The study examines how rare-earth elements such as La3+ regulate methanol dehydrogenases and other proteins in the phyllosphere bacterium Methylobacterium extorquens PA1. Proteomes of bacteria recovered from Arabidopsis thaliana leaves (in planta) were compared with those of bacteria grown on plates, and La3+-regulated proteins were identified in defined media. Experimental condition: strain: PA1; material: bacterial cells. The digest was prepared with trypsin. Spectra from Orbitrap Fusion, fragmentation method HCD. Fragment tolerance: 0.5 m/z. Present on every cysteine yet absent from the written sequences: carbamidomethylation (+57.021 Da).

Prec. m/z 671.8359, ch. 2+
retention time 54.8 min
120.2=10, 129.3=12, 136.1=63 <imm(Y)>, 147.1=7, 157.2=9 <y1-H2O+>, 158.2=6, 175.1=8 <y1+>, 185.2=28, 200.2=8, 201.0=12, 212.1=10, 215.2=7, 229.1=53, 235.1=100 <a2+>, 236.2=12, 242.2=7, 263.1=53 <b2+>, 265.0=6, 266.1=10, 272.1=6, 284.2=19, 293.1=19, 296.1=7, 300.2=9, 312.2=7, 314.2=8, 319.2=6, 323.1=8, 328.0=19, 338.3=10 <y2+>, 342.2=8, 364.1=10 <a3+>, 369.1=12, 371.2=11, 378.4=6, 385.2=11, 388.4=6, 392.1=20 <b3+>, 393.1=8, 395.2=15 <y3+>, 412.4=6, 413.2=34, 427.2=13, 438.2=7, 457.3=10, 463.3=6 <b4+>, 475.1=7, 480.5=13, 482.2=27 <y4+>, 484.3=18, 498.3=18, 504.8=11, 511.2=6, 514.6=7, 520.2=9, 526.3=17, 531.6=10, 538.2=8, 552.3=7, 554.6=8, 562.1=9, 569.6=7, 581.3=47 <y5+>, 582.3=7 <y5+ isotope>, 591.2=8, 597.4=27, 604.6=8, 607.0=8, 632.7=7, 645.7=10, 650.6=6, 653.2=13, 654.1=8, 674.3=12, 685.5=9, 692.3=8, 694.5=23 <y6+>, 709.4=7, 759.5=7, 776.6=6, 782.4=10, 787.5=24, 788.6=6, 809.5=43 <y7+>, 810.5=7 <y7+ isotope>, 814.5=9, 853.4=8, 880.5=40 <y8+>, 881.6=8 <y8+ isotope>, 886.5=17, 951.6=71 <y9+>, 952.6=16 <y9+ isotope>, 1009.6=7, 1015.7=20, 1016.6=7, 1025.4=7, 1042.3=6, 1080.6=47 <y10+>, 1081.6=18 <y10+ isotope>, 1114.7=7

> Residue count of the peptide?
12 residues long.

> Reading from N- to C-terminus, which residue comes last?
R (arginine).

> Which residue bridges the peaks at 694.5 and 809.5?
It works out to 115.0, which fits aspartate (D) (residue mass 115.0).

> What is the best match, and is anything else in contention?
VYEAADIVSGYR
Confidence: 0.99
Other candidates: -

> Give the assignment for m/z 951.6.
The m/z 951.6 peak is y9+, meaning the last 9 residues (AADIVSGYR), charge 1+.

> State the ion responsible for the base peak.
Peak m/z 235.1 -> a2+: the first 2 residues (VY), charge 1+, minus CO.

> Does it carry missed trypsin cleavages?
None present.

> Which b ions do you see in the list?
b2, b3 and b4.